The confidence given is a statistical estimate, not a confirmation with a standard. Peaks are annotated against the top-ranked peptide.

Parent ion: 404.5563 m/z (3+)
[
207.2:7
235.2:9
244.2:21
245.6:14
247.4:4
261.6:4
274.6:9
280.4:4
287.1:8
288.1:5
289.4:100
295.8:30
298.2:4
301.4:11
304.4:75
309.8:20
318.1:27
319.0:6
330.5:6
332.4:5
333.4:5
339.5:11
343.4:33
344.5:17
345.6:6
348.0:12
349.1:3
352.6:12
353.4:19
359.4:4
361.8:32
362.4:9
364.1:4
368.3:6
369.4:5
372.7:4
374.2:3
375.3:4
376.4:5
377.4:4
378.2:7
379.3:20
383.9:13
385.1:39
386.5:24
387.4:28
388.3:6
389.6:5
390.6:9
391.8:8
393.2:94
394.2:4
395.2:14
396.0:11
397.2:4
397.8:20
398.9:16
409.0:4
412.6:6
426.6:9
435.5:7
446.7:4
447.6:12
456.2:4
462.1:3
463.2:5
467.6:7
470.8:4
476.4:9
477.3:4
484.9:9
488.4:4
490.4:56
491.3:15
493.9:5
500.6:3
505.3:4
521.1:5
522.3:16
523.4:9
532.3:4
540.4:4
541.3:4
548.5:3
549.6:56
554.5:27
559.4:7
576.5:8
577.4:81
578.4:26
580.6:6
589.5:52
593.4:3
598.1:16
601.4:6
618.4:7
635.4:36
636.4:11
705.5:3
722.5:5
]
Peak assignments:
  289.4 y5²⁺
  577.4 y5
  549.6 y10²⁺
  490.4 y4
  635.4 b6
  343.4 y3
  361.8 b7²⁺
  318.1 b6²⁺
  578.4 y5 M+1
  244.2 y2
  522.3 b5
  491.3 y4 M+1
  636.4 b6 M+1
  484.9 b9²⁺
  722.5 b7
Sequences that fit:
1. NGH[+57.0215]VGISFVPK	leaning

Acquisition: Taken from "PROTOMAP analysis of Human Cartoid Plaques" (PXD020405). Biological source: Homo sapiens. Sample conditions: material: carotid atherosclerotic plaque tissue; clinical group: carotid atherosclerosis; method: SDS-PAGE in-gel tryptic digest, label-free LC-MS/MS; fraction: gel band 1. Enzyme used for proteolysis: trypsin. Peptides were fragmented with CID. Expect fragment mass errors of up to 0.5 m/z.